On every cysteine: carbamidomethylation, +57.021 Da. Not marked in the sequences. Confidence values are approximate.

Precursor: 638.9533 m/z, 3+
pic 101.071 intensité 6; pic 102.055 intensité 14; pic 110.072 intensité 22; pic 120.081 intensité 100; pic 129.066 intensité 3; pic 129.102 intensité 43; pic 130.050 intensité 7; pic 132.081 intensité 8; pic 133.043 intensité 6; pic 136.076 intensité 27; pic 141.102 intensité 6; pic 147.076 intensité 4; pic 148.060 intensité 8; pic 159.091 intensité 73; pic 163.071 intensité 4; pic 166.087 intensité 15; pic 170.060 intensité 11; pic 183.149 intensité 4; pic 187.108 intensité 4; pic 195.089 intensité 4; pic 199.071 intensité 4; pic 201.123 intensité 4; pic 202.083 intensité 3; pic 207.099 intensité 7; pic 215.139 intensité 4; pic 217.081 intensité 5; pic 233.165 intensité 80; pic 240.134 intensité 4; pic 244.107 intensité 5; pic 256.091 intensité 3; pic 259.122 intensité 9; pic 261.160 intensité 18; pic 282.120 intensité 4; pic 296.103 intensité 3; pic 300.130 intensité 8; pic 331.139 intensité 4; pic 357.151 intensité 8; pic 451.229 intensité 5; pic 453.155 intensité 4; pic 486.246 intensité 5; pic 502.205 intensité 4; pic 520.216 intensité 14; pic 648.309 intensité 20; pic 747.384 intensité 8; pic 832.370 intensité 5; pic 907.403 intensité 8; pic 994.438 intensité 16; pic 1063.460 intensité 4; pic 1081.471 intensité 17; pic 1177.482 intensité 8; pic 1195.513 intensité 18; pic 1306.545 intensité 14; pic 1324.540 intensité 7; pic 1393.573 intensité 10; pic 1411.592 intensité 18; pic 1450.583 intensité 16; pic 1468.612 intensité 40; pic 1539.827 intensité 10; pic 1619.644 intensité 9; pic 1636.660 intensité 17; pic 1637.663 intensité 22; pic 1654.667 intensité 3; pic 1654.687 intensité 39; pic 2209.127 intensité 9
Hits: {"FLWGSENSSCVKYGHSG": "firm"}
Mods: only the fixed ones
Calculated monoisotopic mass: 1913.8366 Da
Precursor mass error: +0.7 ppm
Share of listed intensity explained: 72%
Bond coverage: 13 of 16
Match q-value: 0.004
Order not shown by the fragments: F1-L2, S5-E6, S16-G17
Assignments: 120.081 is imm F | 233.165 is a2 | 159.091 is imm W | 1468.612 is y14 | 1654.687 is y15 | 136.076 is imm Y | 110.072 is imm H | 1637.663 is y15-NH3 | 648.309 is y6 | 1411.592 is y13 | 1195.513 is y11 | 261.160 is b2 | 1081.471 is y10 | 994.438 is y9 | 102.055 is imm E | 520.216 is y5 | 1306.545 is y12-H2O | 1393.573 is y13-H2O | 747.384 is y7 | 357.151 is y4 | 907.403 is y8 | 300.130 is y3 | 133.043 is imm C(cam) | 217.081 is int. SE | 244.107 is int. WG | 486.246 is b4-H2O | 502.205 is y5-H2O | 163.071 is y2 | 282.120 is y3-H2O | 331.139 is int. WGS | 1063.460 is y10-H2O | 195.089 is int. GH | 199.071 is int. SE-H2O | 202.083 is int. NS

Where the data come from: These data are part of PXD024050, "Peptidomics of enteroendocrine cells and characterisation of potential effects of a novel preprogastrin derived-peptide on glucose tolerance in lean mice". The sample analysed here came from Mus musculus. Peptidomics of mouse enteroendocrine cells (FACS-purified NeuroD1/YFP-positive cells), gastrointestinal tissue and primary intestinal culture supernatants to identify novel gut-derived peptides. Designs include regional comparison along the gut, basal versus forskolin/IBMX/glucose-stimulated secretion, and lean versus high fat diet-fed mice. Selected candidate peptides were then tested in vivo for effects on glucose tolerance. These peptides were analyzed without prior protease digestion. Mass spectrometer used: Q Exactive.